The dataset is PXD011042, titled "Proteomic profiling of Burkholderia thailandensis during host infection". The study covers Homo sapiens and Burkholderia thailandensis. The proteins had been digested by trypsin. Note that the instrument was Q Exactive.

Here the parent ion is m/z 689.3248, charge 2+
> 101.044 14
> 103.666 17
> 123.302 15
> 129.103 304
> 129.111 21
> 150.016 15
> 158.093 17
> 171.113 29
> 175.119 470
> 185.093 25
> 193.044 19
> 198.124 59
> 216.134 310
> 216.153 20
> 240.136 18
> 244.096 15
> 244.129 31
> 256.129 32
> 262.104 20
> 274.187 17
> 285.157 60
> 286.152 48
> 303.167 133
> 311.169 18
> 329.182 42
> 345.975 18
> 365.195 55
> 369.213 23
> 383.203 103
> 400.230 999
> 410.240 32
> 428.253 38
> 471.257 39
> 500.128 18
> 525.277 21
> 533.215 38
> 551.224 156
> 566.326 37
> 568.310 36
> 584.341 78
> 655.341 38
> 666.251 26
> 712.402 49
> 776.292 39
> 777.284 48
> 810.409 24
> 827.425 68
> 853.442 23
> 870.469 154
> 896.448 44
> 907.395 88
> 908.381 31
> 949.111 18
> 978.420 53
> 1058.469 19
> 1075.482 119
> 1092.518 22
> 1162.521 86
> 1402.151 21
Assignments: {"175.119": "y1 +R", "400.230": "y3 +PQ", "551.224": "y4 +C(triox)", "666.251": "y5 +D", "907.395": "y7 +LQ", "1162.521": "y10 +SPA", "216.134": "b2 +SK", "303.167": "b3 +S", "471.257": "b5 +PA", "584.341": "b6 +L", "712.402": "b7 +Q", "827.425": "b8 +D", "978.420": "b9 +C(triox)", "1075.482": "b10 +P", "158.093": "y1-NH3", "286.152": "y2-NH3", "383.203": "y3-NH3", "533.215": "y4-H2O", "777.284": "y6-NH3", "198.124": "b2-H2O", "285.157": "b3-H2O", "566.326": "b6-H2O", "185.093": "int. SP", "256.129": "int. SPA", "369.213": "int. SPAL", "410.240": "int. PALQ"}
Best hit: SKSPALQDC(triox)PQR (0.90)
Formula: C54H92N18O22S; Monoisotopic mass: 1376.6354 Da; Precursor mass error: -0.3 ppm; Explained intensity: 72%; Bonds covered: 9 of 11; Protein: Small ribosomal subunit protein uS12 (rpsL, Q2SU22); Position in protein: 19-30; Species: Burkholderia thailandensis; Observed mass: 1376.635 Da; Residues the ladder does not order: S1-K2, P4-A5